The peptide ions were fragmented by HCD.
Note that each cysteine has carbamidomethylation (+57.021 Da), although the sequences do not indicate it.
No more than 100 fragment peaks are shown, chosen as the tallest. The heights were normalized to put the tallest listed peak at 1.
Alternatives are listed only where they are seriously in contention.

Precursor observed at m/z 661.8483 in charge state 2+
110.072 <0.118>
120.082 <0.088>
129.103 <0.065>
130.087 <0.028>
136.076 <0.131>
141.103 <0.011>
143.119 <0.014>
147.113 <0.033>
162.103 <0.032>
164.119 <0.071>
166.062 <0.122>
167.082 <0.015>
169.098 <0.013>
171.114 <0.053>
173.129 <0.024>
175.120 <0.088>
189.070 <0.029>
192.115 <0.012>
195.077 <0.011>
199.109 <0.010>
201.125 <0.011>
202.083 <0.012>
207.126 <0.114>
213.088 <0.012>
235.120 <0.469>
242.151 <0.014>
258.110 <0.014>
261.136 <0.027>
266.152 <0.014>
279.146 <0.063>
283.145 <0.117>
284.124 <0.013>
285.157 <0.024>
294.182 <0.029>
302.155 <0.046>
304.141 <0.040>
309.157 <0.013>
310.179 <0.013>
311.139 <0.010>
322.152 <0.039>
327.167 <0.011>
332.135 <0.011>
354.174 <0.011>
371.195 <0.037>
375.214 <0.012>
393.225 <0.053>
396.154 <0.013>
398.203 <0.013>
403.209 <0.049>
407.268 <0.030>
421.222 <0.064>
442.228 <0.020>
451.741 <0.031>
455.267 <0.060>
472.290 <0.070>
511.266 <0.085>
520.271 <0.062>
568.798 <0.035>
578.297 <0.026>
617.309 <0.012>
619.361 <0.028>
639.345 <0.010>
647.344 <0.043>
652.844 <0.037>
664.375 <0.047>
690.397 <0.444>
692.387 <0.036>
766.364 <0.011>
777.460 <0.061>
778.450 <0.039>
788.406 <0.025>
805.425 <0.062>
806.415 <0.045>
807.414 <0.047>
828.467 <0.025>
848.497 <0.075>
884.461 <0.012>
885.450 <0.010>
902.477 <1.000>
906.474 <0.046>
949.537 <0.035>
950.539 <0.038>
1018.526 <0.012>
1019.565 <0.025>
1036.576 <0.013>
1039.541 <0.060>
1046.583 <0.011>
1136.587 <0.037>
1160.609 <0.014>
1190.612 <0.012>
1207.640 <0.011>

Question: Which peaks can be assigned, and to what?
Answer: y1 +R = 175.120, y4 +PSL = 472.290, y5 +F = 619.361, y6 +A = 690.397, y7 +D = 805.425, y7++ = 403.209, y8 +P = 902.477, y8++ = 451.741, y9 +H = 1039.541, y9++ = 520.271, y10 +P = 1136.587, y10++ = 568.798, b4 = 421.222, y4-NH3 = 455.267, y7-NH3 = 788.406, y8-H2O = 884.461, y8-NH3 = 885.450, y9-H2O++ = 511.266, b2-H2O = 169.098, b3-H2O = 266.152, a4 = 393.225, parent-H2O++ = 652.844, internal-SL-CO = 173.129, internal-SL = 201.125, internal-PH-CO = 207.126, internal-PD = 213.088, internal-PH = 235.120, internal-PDA = 284.124, internal-SPH-H2O = 304.141, internal-SPH = 322.152, Imm-H = 110.072, Imm-F = 120.082

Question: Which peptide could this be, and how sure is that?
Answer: {"VSPHPDAFPSLR": "99%"}

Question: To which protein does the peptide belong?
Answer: Valine--tRNA ligase (VARS1, P26640), residues 6 to 17.

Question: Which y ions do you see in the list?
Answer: y1, y4, y5, y6, y7, y8, y9 and y10.